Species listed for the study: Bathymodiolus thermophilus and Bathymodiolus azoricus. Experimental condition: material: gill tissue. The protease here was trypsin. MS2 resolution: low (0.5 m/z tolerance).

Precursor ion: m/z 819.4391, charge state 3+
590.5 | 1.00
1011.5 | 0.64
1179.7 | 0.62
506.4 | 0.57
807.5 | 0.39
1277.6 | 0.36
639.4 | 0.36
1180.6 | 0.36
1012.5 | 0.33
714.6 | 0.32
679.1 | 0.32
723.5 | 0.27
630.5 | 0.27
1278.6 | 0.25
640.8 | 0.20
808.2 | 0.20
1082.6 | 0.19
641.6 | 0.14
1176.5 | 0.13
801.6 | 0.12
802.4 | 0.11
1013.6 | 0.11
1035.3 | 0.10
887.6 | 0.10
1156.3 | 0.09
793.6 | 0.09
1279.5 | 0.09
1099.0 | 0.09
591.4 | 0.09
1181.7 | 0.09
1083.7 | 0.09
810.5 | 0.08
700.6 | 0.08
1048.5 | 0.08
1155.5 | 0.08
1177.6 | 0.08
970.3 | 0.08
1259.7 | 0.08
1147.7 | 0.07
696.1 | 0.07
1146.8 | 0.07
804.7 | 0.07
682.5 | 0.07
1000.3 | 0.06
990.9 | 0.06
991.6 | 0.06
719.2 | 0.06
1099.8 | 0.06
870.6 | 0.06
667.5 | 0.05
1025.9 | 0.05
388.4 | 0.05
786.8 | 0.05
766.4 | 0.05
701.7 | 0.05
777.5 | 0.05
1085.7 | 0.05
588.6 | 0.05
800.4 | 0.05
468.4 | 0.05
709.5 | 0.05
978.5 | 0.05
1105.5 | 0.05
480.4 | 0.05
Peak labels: 700.6 y6 | 1011.5 y9 | 506.4 y9^2+ | 1082.6 y10 | 1179.7 y11 | 590.5 y11^2+ | 640.8 y12^2+ | 1000.3 y19^2+ | 1048.5 b10 | 1105.5 b11 | 1176.5 b12 | 1277.6 b13 | 639.4 b13^2+ | 723.5 b15^2+ | 978.5 b20^2+ | 1035.3 b21^2+ | 1099.0 b22^2+ | 777.5 y15-H2O^2+ | 1259.7 b13-H2O | 630.5 b13-H2O^2+ | 714.6 b15-H2O^2+ | 1012.5 y9 isotope | 1083.7 y10 isotope | 1177.6 b12 isotope | 1180.6 y11 isotope | 1278.6 b13 isotope
Top candidate: ESAGILKGEYGATPAPVDQALQIK - 99%
Modifications: none
Molecular formula: C109H178N28O36
Calculated monoisotopic mass: 2455.2959 Da
Mass error: -0.2 ppm
Intensity explained: 66%
Order taken from the database: E1-I5, L6-Y10, P16-D18, Q19-A20, I23-K24